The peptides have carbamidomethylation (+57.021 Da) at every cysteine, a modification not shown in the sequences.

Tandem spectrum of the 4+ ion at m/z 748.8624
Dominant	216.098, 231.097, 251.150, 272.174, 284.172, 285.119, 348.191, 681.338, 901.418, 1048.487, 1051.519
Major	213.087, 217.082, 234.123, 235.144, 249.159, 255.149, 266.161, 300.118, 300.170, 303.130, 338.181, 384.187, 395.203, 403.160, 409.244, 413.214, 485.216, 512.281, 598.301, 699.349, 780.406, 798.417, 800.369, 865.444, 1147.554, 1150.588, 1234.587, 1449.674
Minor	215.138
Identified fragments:
284.172	y2
413.214	y3
512.281	y4
800.369	y6
901.418	y7
1048.487	y8
1147.554	y9
1234.587	y10
1449.674	y12
251.150	b2
338.181	b3
485.216	b4
598.301	b5
699.349	b6
798.417	b7
266.161	y2-18
395.203	y3-18
681.338	b6-18
780.406	b7-18
213.087	int(TE-18)
215.138	int(LT)
216.098	int(SQ)
217.082	int(ES)
231.097	int(TE)
272.174	int(WL-28)
285.119	int(SQS-18)
300.170	int(WL)
303.130	int(SQS)
403.160	int(SEW)
Call: LHSM[Oxidation]LTVTESEWLSQSVFTCQVEHK, 0.99
PTMs: oxidation on M4
Chemical formula: C130H202N34O43S2
Mass error: +3.3 ppm
Intensity explained: 76%
Precursor neutral mass: 2991.420 Da
Order taken from the database: L1-H2, T8-L13, S14-Q15, C20-Q21, H24-K25
Apparently also in the isolation window: LAYVWNNDIYVK (2+), giving b3 348.191, y3 409.244, y7 865.444, y8 1051.519, y9 1150.588

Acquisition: The digest was prepared with trypsin. Instrument = Q Exactive; fragmentation = HCD.